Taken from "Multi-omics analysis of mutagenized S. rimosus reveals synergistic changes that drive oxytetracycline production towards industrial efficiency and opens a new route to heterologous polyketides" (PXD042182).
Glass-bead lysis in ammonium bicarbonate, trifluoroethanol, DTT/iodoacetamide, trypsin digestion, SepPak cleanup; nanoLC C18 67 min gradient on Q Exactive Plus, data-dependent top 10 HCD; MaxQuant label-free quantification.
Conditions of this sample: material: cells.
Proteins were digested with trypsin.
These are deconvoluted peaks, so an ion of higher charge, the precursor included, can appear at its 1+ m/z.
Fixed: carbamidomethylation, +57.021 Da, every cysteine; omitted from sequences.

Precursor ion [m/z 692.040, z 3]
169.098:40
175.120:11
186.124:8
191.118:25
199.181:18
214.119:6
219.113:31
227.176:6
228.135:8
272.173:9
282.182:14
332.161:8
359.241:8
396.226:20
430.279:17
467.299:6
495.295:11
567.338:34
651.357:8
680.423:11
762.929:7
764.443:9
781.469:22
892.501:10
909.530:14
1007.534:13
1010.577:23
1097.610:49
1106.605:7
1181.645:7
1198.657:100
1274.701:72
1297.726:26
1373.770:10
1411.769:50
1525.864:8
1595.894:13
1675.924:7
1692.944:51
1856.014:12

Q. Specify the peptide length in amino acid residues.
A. 19 residues long.

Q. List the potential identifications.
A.
1. FAYPAINVTSTQTLHAALR - 0.99

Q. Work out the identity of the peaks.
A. internal PA (169.098), y_1 (175.120), internal NV-CO (186.124), a_2 (191.118), internal NV (214.119), b_2 (219.113), internal IN (228.135), internal PAI (282.182), internal AYP (332.161), y_3 (359.241), internal PAIN (396.226), y_4 (430.279), internal PAINV (495.295), y_5 (567.338), y_6 (680.423), y_14 2+ (762.929), y_7-NH3 (764.443), y_7 (781.469), y_8-NH3 (892.501), y_8 (909.530), y_9 (1010.577), y_10 (1097.610), y_11 (1198.657), y_12 (1297.726), y_13 (1411.769), y_15 (1595.894), y_16-NH3 (1675.924), y_16 (1692.944), y_17 (1856.014)

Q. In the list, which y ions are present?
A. y1, y3, y4, y5, y6, y7, y8, y9, y10, y11, y12, y13, y14, y15, y16 and y17.

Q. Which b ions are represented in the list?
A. b2.